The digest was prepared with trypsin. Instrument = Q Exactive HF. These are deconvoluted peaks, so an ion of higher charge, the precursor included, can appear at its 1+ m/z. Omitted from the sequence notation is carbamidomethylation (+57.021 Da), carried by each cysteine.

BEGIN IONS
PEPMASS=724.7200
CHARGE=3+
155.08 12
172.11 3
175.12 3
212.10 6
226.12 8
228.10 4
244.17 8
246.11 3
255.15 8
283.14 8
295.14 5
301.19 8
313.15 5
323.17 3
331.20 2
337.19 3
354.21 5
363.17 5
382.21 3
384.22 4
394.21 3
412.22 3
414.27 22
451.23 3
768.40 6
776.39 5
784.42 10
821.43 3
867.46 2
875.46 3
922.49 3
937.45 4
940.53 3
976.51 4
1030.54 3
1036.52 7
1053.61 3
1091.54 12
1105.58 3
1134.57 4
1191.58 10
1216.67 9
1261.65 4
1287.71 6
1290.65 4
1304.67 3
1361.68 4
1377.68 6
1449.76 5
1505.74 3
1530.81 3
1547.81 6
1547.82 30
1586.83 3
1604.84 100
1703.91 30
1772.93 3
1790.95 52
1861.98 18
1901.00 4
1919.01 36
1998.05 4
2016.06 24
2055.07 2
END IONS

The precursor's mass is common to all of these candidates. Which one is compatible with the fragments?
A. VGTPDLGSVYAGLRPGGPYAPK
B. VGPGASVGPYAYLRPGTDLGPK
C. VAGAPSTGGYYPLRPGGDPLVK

B fits best.

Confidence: near certain, 99%
Peak labels:
- 155.08: int(GP)
- 212.10: int(GPG)
- 226.12: int(PGA)
- 244.17: y2
- 283.14: int(GPGA)
- 301.19: y3
- 313.15: int(PGAS)
- 354.21: a5
- 382.21: b5
- 412.22: int(PGASV)
- 414.27: y4
- 451.23: b6-H2O
- 784.42: y8
- 940.53: y9
- 1053.61: y10
- 1216.67: y11
- 1287.71: y12
- 1530.81: y14-NH3
- 1547.82: y14
- 1586.83: y15-H2O
- 1604.84: y15
- 1703.91: y16
- 1772.93: y17-H2O
- 1790.95: y17
- 1861.98: y18
- 1901.00: y19-H2O
- 1919.01: y19
- 1998.05: y20-H2O
- 2016.06: y20
- 2055.07: y21-H2O